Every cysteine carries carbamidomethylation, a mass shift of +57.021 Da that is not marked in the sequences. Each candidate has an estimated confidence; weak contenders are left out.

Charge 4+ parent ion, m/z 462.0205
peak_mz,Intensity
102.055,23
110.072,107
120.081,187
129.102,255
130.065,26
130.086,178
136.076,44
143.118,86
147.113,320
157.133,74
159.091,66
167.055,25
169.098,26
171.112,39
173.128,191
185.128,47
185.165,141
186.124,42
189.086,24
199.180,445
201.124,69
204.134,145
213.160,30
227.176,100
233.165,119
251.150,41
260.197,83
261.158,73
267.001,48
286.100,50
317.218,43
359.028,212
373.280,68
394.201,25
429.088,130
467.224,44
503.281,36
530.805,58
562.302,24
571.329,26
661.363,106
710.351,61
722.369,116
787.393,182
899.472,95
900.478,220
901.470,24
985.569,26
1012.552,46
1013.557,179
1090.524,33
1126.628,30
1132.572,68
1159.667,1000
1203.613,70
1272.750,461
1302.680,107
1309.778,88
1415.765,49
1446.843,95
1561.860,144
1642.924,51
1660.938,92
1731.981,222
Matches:
#1 LAVDHEAVRPDLVILGK 99%
Mods: none | Molecular formula: C83H141N23O24 | Error: +0.5 ppm | Explained intensity: 28% | Backbone bonds with an ion: 10 of 16 | Protein match: Ornithine aminotransferase, mitochondrial isoform X1 (oat, A0AC58GW67) | Position in protein: 281-297 | Species: Danio rerio | Neutral mass: 1844.053 Da | Stretches of unproven order: E6-D11, L12-V13
What each peak is: 147.113 = y1 +K, 204.134 = y2 +G, 317.218 = y3 +L, 1309.778 = y12, 1446.843 = y13 +H, 1561.860 = y14 +D, 1660.938 = y15 +V, 1731.981 = y16 +A, 185.128 = b2 +LA, 1203.613 = b11, 1415.765 = b13 +LV, 129.102 = y1-H2O, 130.086 = y1-NH3, 186.124 = y2-H2O, 1642.924 = y15-H2O, 157.133 = a2, 102.055 = imm(E), 110.072 = imm(H)

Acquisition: The sample was prepared from Danio rerio. Recorded for this sample: material: larval heads. Peptides were generated by digestion with trypsin. MS instrument: Q Exactive. These are deconvoluted peaks, so an ion of higher charge, the precursor included, can appear at its 1+ m/z.